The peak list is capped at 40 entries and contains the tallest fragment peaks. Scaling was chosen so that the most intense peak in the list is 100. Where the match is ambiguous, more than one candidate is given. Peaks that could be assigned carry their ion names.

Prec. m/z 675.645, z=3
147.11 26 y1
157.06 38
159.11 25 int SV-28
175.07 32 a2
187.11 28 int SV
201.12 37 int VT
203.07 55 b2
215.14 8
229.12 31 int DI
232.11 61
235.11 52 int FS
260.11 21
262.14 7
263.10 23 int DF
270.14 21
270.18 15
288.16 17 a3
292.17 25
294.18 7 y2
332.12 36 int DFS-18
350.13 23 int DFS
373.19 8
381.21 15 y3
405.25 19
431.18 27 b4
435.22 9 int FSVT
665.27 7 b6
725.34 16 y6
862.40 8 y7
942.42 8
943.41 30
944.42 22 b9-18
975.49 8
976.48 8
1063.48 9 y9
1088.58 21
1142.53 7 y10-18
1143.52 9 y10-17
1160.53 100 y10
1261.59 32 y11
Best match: SDIDFSVTPSNHNTESFK
Probability correct: 99%
Chemical formula: C87H129N23O33
Monoisotopic mass: 2023.9123 Da
Matched intensity: 69%
Cleavages seen: 11 of 17
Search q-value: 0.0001
Measured neutral mass: 2023.913 Da
Residues the ladder does not order: S1-D2, I3-D4, F5-S6, S10-N11, N13-E15

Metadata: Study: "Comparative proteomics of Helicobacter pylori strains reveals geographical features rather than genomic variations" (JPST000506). Sample conditions: organism: Helicobacter pylori. Peptides were produced with trypsin as the protease.